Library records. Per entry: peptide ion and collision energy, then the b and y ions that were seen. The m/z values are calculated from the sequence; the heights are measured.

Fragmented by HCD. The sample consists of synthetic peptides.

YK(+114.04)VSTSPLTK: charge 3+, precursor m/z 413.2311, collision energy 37
BEGIN PEAKS
136.074 : 86 [Y immonium]
147.113 : 40 [y1]
229.652 : 32 [y4++]
248.160 : 100 [y2]
361.245 : 42 [y3]
406.208 : 15 [b2]
439.224 : 4 [b7++]
458.297 : 88 [y4]
505.277 : 23 [b3]
545.329 : 23 [y5]
592.309 : 5 [b4]
646.377 : 7 [y6]
693.357 : 3 [b5]
733.409 : 12 [y7]
END PEAKS

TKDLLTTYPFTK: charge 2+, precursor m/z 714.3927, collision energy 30
BEGIN PEAKS
147.113 : 9 [y1]
230.150 : 53 [b2]
248.160 : 20 [y2]
345.177 : 36 [b3]
395.229 : 6 [y3]
458.261 : 23 [b4]
492.282 : 100 [y4]
571.345 : 22 [b5]
655.345 : 24 [y5]
663.869 : 19 [y11++]
672.393 : 7 [b6]
756.393 : 27 [y6]
773.440 : 4 [b7]
857.440 : 94 [y7]
936.504 : 11 [b8]
970.524 : 67 [y8]
1083.609 : 32 [y9]
1180.625 : 9 [b10]
1198.635 : 97 [y10]
1281.672 : 2 [b11]
END PEAKS

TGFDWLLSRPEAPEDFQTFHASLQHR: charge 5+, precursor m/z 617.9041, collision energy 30
BEGIN PEAKS
159.076 : 28 [b2]
175.119 : 22 [y1]
306.145 : 11 [b3]
312.178 : 16 [y2]
356.198 : 2 [y6++]
421.172 : 34 [b4]
424.728 : 39 [y7++]
440.236 : 12 [y3]
457.902 : 2 [y11+++]
496.244 : 1 [y12+++]
498.262 : 19 [y8++]
538.780 : 5 [b9++]
548.786 : 50 [y9++]
553.320 : 12 [y4]
571.609 : 36 [y14+++]
595.289 : 9 [y15+++]
607.251 : 24 [b5]
612.815 : 28 [y10++]
640.353 : 44 [y5]
651.828 : 8 [b11++]
686.349 : 47 [y11++]
687.346 : 39 [b12++]
711.390 : 65 [y6]
720.335 : 20 [b6]
743.863 : 69 [y12++]
751.698 : 54 [y19+++]
789.393 : 100 [y20+++]
800.394 : 8 [b14++]
808.384 : 23 [y13++]
827.087 : 37 [y21+++]
833.419 : 6 [b7]
848.449 : 44 [y7]
856.911 : 20 [y14++]
857.907 : 10 [b15++]
889.114 : 11 [y22+++]
892.429 : 4 [y15++]
920.451 : 2 [b8]
927.456 : 8 [y23+++]
995.486 : 33 [y25+++]
1005.477 : 5 [y17++]
1076.552 : 10 [b9]
1096.565 : 12 [y9]
1224.623 : 2 [y10]
1373.685 : 5 [b12]
END PEAKS